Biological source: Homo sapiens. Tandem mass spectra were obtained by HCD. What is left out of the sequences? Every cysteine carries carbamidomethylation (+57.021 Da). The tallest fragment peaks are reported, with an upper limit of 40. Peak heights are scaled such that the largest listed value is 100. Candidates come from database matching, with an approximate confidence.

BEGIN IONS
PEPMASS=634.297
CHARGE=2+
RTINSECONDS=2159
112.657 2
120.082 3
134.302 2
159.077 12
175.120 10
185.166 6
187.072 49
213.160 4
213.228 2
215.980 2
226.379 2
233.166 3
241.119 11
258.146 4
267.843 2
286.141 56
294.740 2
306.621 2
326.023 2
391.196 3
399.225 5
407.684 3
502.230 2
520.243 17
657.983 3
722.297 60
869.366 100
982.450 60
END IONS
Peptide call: DAVLFSDESER
Confidence: 0.99
Modifications: none | Theoretical neutral mass: 1266.5728 Da | Matched intensity: 87% | Protein: Cytosolic 5'-nucleotidase 1A (NT5C1A, Q9BXI3) | Species: Homo sapiens | Measured neutral mass: 1266.579 Da | Residues whose order the peaks leave open: D1-A2, S6-E8, S9-E10
Peak labels:
- 175.120: y1
- 391.196: y3
- 722.297: y6
- 869.366: y7
- 982.450: y8
- 187.072: b2
- 286.141: b3
- 399.225: b4
- 502.230: y4-H2O
- 159.077: a2
- 258.146: a3
- 185.166: int. VL-CO
- 213.160: int. VL
- 120.082: imm. F